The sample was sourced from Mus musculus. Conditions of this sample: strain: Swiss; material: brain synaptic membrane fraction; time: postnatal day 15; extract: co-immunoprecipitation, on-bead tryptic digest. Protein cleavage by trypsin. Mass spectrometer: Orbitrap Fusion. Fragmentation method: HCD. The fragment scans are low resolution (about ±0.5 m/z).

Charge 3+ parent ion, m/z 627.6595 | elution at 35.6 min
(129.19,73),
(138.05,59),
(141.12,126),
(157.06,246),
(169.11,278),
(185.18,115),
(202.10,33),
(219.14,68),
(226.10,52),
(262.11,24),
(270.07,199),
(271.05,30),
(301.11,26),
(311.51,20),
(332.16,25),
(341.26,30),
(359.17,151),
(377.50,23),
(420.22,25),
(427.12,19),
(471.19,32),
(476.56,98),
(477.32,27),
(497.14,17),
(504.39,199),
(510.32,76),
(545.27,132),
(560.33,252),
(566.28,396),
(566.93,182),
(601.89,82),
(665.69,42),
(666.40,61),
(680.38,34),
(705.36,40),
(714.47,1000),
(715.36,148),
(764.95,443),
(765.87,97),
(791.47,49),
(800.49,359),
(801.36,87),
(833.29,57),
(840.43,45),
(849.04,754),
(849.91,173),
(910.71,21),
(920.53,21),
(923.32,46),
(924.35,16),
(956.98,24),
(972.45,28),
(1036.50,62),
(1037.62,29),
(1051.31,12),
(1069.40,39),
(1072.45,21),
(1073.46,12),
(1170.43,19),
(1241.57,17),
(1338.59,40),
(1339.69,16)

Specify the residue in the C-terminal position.
Arginine, i.e. R.

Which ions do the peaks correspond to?
mz,ion
359.17,y3 +SPR
545.27,y10++
665.69,y12++ +QL
714.47,y13++ +P
476.56,y13+++
764.95,y14++ +T
510.32,y14+++
800.49,y15++ +A
849.04,y16++ +P
185.18,b2 +AL
566.93,b11++
341.26,y3-H2O
1072.45,y10-NH3
705.36,y13-H2O++
504.39,y14-H2O+++
791.47,y15-H2O++
157.06,a2 or y1-H2O
1073.46,y10-NH3 13C

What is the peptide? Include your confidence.
ALPATPQLPSRSGMDSPR (0.99)

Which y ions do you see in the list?
y3, y10, y12, y13, y14, y15 and y16.

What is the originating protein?
WAS/WASL-interacting protein family member 1 (Wipf1, Q8K1I7), residues 384 to 401.

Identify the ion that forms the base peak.
m/z 714.47: y13++, the last 13 residues (PQLPSRSGMDSPR), charge 2+.

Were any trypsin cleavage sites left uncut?
No cut occurred after R11, so the count is 1.